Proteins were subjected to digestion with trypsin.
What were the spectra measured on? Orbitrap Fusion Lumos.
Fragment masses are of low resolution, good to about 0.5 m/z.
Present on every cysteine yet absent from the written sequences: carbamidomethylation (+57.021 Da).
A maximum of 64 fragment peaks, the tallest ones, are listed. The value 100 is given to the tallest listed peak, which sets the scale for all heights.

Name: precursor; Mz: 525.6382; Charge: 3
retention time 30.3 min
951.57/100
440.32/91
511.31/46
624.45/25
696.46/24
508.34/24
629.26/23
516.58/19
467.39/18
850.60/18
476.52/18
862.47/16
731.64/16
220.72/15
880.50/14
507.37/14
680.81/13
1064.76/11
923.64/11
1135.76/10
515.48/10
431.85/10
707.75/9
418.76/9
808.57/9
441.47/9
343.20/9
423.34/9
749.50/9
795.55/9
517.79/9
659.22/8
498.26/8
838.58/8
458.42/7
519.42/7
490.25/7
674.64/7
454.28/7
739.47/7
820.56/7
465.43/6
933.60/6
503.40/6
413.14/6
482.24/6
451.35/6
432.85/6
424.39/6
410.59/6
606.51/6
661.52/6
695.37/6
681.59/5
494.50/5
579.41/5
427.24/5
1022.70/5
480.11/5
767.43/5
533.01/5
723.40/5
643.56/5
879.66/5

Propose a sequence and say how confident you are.
ITIRPDPSALAPPAR
P(correct): 99%

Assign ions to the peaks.
y3	343.20
y4	440.32
y4^2+	220.72
y5	511.31
y6	624.45
y7	695.37
y9	879.66
y10^2+	498.26
y13^2+	680.81
y14^2+	731.64
b6	696.46
b8	880.50
b9	951.57
b9^2+	476.52
b10	1064.76
b10^2+	533.01
b11	1135.76
y4-NH3	423.34
y6-H2O	606.51
b9-H2O	933.60
b4-NH3 or b9-H2O^2+	467.39
y4 isotope	441.47